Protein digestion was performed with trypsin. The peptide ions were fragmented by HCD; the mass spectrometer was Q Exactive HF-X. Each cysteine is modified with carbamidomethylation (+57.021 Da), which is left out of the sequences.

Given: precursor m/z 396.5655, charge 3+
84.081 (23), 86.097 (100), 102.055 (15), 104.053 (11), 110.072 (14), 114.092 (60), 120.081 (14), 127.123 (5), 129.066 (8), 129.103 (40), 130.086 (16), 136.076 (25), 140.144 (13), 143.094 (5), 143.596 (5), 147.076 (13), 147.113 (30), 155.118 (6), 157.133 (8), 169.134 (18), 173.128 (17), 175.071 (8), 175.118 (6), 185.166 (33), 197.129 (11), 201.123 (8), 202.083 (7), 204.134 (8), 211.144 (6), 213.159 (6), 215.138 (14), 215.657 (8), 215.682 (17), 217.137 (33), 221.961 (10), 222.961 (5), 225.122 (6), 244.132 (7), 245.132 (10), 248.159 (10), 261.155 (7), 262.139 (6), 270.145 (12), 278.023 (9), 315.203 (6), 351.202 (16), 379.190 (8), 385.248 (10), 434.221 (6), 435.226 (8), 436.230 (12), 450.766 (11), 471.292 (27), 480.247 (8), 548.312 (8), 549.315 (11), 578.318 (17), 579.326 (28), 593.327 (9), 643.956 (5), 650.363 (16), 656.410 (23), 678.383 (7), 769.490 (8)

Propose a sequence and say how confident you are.
SSIMIGKPLNK
How sure: 0.99

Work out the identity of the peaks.
147.113 is y1+; 261.155 is y2+; 471.292 is y4+; 656.410 is y6+; 769.490 is y7+; 385.248 is y7++; 450.766 is y8++; 175.071 is b2+; 129.103 is y1-H2O+; 130.086 is y1-NH3+; 244.132 is y2-NH3+; 270.145 is b3-H2O+; 147.076 is a2+; 84.081 is imm. K-NH3; 86.097 is imm. L/I; 104.053 is imm. M